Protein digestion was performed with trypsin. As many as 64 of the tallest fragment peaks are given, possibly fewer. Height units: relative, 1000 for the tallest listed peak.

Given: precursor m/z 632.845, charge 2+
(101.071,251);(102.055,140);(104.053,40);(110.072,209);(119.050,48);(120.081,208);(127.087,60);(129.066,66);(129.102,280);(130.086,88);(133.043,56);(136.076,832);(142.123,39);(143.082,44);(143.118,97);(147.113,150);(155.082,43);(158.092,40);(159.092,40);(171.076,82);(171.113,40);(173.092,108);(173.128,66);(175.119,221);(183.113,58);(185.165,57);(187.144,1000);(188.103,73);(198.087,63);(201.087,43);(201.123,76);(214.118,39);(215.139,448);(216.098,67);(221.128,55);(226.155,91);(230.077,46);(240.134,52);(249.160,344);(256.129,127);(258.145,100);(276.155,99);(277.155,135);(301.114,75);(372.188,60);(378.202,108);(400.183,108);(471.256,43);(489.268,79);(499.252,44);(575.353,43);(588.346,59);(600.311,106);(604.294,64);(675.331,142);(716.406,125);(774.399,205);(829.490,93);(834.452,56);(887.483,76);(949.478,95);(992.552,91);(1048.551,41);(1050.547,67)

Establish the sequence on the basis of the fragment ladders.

With a charge of 2+, the precursor at m/z 632.845 amounts to 1263.675 Da as a neutral molecule.

y ladder as read from the C-terminus, with water plus a proton (19.018) as the base:
y1 147.113: +128.095 = K
y2 276.155: +129.042 = E
y4 489.268: +213.113 = maybe G + R, or N + V; order not shown
y5 604.294: +115.026 = D
y6 675.331: +71.037 = A
y7 774.399: +99.068 = V
y8 887.483: +113.084 = L/I
y9 1050.547: +163.064 = Y
Difference between MH+ and the last y ion: 214.14 = maybe L/I + T; order not shown

b ladder as read from the N-terminus, with a proton (1.007) as the base:
b2 215.139: +214.132 = maybe L/I + T; order not shown
b3 378.202: +163.063 = Y

Partial sequence: [214.132 Da]YLVAD[213.113 Da]EK. Leu and Ile weigh the same, so both are written L.

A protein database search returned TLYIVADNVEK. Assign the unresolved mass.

Gap 214.132 -> TL (214.132)
Gap 213.113 -> NV (213.111)
The peptide's calculated mass is 1263.671 Da.

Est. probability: 0.99
Fragment ions: 102.055 is imm E; 129.102 is y1-H2O; 130.086 is y1-NH3; 136.076 is imm Y; 143.118 is internal-VA-CO; 147.113 is y1; 171.113 is internal-VA; 187.144 is a2; 214.118 is internal-NV; 215.139 is b2; 230.077 is internal-DN; 249.160 is internal-LY-CO; 258.145 is y2-H2O; 276.155 is y2; 277.155 is internal-LY; 301.114 is internal-ADN; 378.202 is b3; 400.183 is internal-VADN; 471.256 is y4-H2O; 489.268 is y4; 604.294 is y5; 675.331 is y6; 774.399 is y7; 887.483 is y8; 1050.547 is y9